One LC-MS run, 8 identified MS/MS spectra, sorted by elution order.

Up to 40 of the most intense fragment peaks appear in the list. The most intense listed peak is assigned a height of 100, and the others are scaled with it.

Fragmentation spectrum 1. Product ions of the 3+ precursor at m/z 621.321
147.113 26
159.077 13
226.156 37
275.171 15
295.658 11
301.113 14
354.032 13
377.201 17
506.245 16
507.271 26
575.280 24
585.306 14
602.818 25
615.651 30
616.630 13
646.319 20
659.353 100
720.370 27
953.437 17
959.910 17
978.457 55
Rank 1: RISSTNPKEETIETEK, probability 90%
Residues the ladder does not order: R1-N6, P7-K8, T11-I12, T14-E15
Fragment assignments:
659.353: b6
978.457: y8
226.156: int PK
615.651: p-NH3^3+
720.370: y6
507.271: b9^2+
147.113: y1
377.201: y3
506.245: y4

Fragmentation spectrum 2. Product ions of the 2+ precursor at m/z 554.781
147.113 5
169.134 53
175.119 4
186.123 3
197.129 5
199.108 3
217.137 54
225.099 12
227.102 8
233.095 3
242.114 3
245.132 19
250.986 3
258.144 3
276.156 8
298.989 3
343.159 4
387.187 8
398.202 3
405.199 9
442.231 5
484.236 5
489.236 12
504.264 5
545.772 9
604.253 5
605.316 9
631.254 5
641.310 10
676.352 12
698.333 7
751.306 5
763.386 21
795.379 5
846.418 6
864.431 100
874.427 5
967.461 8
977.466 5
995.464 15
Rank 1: LMTSATVEEK, probability 99%
Residues the ladder does not order: none
Fragment assignments:
864.431: y8
217.137: a2
763.386: y7
245.132: b2
995.464: y9
676.352: y6
489.236: y9-H2O^2+
605.316: y5
405.199: y3
545.772: p-H2O^2+
387.187: y3-H2O
276.156: y2
846.418: y8-H2O
147.113: y1
504.264: y4
977.466: y9-H2O
258.144: y2-H2O
233.095: int MT

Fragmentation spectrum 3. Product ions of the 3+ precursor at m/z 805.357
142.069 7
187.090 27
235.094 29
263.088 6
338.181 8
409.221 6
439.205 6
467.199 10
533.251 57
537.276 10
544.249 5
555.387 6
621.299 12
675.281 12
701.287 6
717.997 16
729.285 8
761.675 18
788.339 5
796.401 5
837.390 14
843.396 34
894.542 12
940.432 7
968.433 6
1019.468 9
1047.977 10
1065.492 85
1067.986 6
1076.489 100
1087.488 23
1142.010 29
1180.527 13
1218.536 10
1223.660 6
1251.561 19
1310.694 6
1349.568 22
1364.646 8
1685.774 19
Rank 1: MMGGGTGHPSHLADPMYHQYAR, probability 99%
Residues the ladder does not order: G5-T6, G7-H8, P9-H11, Y17-H18, Y20-R22
Fragment assignments:
1076.489: y20^2+
1065.492: y8
533.251: y8^2+
843.396: y14^2+
235.094: a2
1142.010: y21^2+
1349.568: b14
1685.774: y14
1251.561: y10
761.675: y21^3+
717.997: y20^3+
837.390: y6
1180.527: y9
675.281: b14^2+
621.299: int PSHLAD
1047.977: y19^2+
537.276: y4
1019.468: y18^2+
729.285: b8
338.181: int SHL
1364.646: y11
940.432: y16^2+
1067.986: y20-NH3^2+
263.088: b2
409.221: y3
968.433: y7
701.287: a8

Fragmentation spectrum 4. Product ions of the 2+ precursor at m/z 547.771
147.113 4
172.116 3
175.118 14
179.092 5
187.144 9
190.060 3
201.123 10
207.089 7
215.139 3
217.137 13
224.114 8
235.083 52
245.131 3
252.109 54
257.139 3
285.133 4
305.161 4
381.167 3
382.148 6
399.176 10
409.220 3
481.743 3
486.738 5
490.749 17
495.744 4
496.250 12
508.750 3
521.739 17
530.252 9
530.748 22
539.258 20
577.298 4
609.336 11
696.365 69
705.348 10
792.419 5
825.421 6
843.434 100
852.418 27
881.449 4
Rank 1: NHFSLSSFR, probability 99%
Residues the ladder does not order: S7-F8
Fragment assignments:
843.434: y7
696.365: y6
252.109: b2
235.083: b2-NH3
539.258: p-NH3^2+
490.749: y8^2+
175.118: y1
496.250: y4
609.336: y5
399.176: b3
201.123: int SL
224.114: a2
382.148: b3-NH3
825.421: y7-H2O
285.133: int HF
305.161: y2-NH3
481.743: y8-H2O^2+
409.220: y3
257.139: int HF-CO
381.167: b3-H2O

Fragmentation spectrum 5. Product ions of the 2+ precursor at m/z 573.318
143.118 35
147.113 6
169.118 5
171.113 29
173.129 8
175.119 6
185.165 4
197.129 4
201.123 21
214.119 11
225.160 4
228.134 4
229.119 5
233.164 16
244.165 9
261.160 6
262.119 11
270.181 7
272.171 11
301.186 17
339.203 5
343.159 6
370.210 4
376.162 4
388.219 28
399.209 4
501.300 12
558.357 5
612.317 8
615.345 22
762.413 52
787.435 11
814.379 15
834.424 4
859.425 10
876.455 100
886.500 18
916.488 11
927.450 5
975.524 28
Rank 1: GLVNFNISGPK, probability 99%
Residues the ladder does not order: G1-L2
Fragment assignments:
876.455: y8
762.413: y7
143.118: a2
171.113: b2
388.219: y4
975.524: y9
615.345: y6
201.123: int IS
301.186: y3
501.300: y5
214.119: int VN
262.119: int NF
859.425: y8-NH3
244.165: y2
173.129: int IS-CO
270.181: b3
147.113: y1
376.162: int NFN
228.134: int NI
370.210: y4-H2O

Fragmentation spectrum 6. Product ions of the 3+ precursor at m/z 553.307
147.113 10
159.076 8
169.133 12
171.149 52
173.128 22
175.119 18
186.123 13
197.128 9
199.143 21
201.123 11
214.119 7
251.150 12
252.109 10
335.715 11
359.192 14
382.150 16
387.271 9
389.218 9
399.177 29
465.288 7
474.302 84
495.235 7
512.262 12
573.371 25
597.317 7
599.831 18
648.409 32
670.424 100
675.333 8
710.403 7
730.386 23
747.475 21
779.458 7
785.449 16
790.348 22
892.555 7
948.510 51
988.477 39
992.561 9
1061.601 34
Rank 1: VVFNHLYDPVSLVR, probability 99%
Residues the ladder does not order: F3-N4, L12-V13
Fragment assignments:
670.424: y6
474.302: y4
171.149: a2
948.510: y8
988.477: b8
1061.601: y9
399.177: int FNH
573.371: y5
730.386: y12^2+
173.128: int SL-CO
199.143: b2
599.831: y10^2+
175.119: y1
785.449: y7
251.150: int HL
512.262: int FNHL
169.133: int PV-CO
335.715: y6^2+
201.123: int SL
252.109: int NH
387.271: y3
197.128: int PV
710.403: b6
597.317: b5

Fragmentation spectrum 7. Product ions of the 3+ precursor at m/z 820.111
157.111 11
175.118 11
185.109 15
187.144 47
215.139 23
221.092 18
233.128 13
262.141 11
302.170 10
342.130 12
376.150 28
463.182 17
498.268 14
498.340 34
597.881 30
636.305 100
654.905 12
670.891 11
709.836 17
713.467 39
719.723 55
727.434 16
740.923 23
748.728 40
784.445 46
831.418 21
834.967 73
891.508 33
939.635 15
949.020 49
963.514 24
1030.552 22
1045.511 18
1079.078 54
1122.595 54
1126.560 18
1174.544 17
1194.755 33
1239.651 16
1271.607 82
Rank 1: TISPYDLTSGDNPGTLISKPLLR, probability 99%
Residues the ladder does not order: T1-I2, G10-D11, P13-T15, S18-K19, P20-L22
Fragment assignments:
834.967: y16^2+
719.723: y20^3+
1079.078: y20^2+
1122.595: y21^2+
949.020: y18^2+
187.144: a2
784.445: y15^2+
748.728: y21^3+
713.467: y6
498.340: y4
891.508: y17^2+
1194.755: y11
597.881: y11^2+
376.150: int PYD
215.139: b2
740.923: y14^2+
1030.552: y19^2+
463.182: int SPYD
939.635: y8
654.905: y12^2+
175.118: y1
302.170: b3

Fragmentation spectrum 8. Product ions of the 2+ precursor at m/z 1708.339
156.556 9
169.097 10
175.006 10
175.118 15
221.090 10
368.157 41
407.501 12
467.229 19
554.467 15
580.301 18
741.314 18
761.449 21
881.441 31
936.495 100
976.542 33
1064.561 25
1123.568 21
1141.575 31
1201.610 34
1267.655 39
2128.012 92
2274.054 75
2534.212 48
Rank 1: GYFVLSDVFLFVDEGTVYYHQPSYLSEIK, probability 90%
Residues the ladder does not order: G1-Y2, S6-V8, F9-L10, V12-Y19, P22-K29
Fragment assignments:
936.495: y8
2128.012: y18
368.157: b3
1201.610: y10
1141.575: b10
881.441: b8
1064.561: y9
1123.568: b10-H2O
467.229: b4
580.301: b5
221.090: b2

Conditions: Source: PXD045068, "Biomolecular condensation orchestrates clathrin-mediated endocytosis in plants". The specimen is from Arabidopsis thaliana. The digesting enzyme was trypsin. Spectrometer: Q Exactive.